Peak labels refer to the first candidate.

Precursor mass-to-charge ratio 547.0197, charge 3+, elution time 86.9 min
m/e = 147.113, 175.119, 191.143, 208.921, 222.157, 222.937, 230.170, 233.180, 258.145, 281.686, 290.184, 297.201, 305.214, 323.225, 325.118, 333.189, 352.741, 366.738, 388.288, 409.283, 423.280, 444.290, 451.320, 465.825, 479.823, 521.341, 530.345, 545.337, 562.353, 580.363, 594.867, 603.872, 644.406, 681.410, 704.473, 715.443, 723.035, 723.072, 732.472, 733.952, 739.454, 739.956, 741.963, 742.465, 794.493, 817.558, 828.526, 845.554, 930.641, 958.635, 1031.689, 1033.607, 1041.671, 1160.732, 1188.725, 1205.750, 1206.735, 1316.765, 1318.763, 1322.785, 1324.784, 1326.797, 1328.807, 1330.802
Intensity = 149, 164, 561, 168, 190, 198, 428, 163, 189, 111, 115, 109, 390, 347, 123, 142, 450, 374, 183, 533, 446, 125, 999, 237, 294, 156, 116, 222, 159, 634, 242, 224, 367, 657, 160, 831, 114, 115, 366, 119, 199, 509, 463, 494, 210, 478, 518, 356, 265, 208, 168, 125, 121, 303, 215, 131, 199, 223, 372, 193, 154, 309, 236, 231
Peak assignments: 451.320 [y1 +K(tmtpro)]; 580.363 [y2 +E]; 681.410 [y3 +T]; 794.493 [y4 +L]; 281.686 [b2^2+ +(tmtpro)-RT]; 732.472 [b4 +VA]; 366.738 [b4^2+]; 845.554 [b5 +L]; 423.280 [b5^2+]; 958.635 [b6 +L]; 479.823 [b6^2+]; 530.345 [b7^2+ +T]; 1188.725 [b8 +E]; 594.867 [b8^2+]; 562.353 [y2-H2O]; 1160.732 [y8-H2O]; 545.337 [b2-NH3]; 644.406 [b3-NH3]; 715.443 [b4-NH3]; 828.526 [b5-NH3]; 1041.671 [b7-H2O]; 521.341 [b7-H2O^2+]; 704.473 [a4]; 817.558 [a5]; 930.641 [a6]; 305.214 [whole tag]
ID: (tmtpro)-RTVALLTEK(tmtpro)
Certainty: confident, 99%
Modified residues: a TMTpro tag on the N-terminus and a TMTpro tag on K9
Calculated monoisotopic mass: 1638.0325 Da
Precursor error: +2.9 ppm
Explained intensity: 50%
Bond coverage: 6 of 8
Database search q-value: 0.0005
Precursor neutral mass: 1638.037 Da

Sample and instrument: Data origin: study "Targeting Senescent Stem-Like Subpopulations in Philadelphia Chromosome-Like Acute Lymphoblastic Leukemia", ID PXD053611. The sample originates from Mus musculus. Sample conditions: run type: fraction series; material: leukemia cells from xenograft; health: CRLF2-rearranged Ph-like B-cell acute lymphoblastic leukemia; treatment: ruxolitinib in vivo; extract: TiO2 phosphopeptide enrichment; mixed channels: ruxolitinib 0, 3, 7, 28, 56 days in two xenograft models; fraction: 18. Peptides were produced with trypsin as the protease. Fragment spectra were generated by HCD and measured on Q Exactive HF.